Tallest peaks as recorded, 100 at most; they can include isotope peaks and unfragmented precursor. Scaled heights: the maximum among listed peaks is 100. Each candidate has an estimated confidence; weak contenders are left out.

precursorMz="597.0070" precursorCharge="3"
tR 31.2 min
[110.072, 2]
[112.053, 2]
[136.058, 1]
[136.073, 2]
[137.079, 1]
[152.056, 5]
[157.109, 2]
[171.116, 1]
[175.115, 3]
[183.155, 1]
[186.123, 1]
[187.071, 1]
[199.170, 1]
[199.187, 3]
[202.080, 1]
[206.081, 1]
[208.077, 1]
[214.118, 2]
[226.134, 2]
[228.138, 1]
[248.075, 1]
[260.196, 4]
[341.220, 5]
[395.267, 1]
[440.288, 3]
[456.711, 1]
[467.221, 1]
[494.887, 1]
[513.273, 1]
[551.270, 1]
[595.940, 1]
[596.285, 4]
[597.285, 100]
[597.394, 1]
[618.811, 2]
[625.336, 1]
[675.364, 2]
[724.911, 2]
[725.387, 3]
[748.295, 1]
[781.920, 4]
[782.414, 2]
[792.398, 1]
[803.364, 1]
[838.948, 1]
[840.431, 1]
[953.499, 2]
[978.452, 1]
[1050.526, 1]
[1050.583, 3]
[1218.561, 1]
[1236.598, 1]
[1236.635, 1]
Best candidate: IINVIGEPIDHRGDIK 99%
Modified residues: none; Elemental formula: C79H133N23O24; Calculated monoisotopic mass: 1787.9894 Da; Backbone bonds with an ion: 9 of 15; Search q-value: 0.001; Stretches of unproven order: G6-E7, H11-D14, I15-K16
Matched peaks:
- 260.196: y2
- 725.387: y6
- 840.431: y7
- 953.499: y8
- 1050.583: y9
- 1236.635: y11
- 618.811: y11^2
- 675.364: y12^2
- 724.911: y13^2
- 781.920: y14^2
- 341.220: b3
- 440.288: b4
- 199.187: a2
- 171.116: int. IG
- 186.123: int. NV-CO
- 187.071: int. GE
- 214.118: int. NV
- 228.138: int. IN
- 110.072: Imm-H
- 782.414: y14^2 isotope

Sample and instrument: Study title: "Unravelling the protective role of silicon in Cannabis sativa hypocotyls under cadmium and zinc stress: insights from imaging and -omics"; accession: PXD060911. Sample source (organism): Cannabis sativa. The sample: material: hypocotyl; treatment: control. Proteins were proteolysed with trypsin. Data were collected with CID fragmentation on TripleTOF 6600.